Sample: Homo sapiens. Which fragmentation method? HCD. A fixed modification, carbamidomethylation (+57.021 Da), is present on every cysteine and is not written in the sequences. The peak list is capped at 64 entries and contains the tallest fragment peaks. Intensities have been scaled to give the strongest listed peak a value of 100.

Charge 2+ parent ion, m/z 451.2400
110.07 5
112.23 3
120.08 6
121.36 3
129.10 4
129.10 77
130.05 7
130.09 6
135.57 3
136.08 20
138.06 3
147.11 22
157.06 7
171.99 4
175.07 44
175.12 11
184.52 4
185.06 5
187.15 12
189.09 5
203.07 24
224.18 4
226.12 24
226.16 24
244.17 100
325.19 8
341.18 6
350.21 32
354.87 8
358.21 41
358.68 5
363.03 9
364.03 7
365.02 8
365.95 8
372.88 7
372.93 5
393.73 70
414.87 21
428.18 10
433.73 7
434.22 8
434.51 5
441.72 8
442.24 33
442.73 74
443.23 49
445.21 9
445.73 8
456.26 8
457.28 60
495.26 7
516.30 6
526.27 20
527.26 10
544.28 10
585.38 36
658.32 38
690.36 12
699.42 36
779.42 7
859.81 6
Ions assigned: 129.10 (y1-H2O), 130.09 (y1-NH3), 147.11 (y1), 175.07 (a2), 185.06 (b2-H2O), 203.07 (b2), 226.16 (y2-H2O), 244.17 (y2), 341.18 (y3-NH3), 350.21 (y6^2), 358.21 (y3), 393.73 (y7^2), 428.18 (b4-NH3), 442.24 (precursor-H2O^2), 442.73 (precursor-NH3^2), 445.21 (b4), 456.26 (internal NKVN), 457.28 (y4), 526.27 (b5-H2O), 544.28 (b5), 585.38 (y5), 658.32 (b6), 699.42 (y6)
Possible sequences: {"DSNKVNPK": 0.90}
Modified residues: none
Error: -1.2 ppm
Share of listed intensity explained: 69%
Bond coverage: 7 of 7
Source protein: Dedicator of cytokinesis protein 10 (DOCK10, Q96BY6)
Location: 1931-1938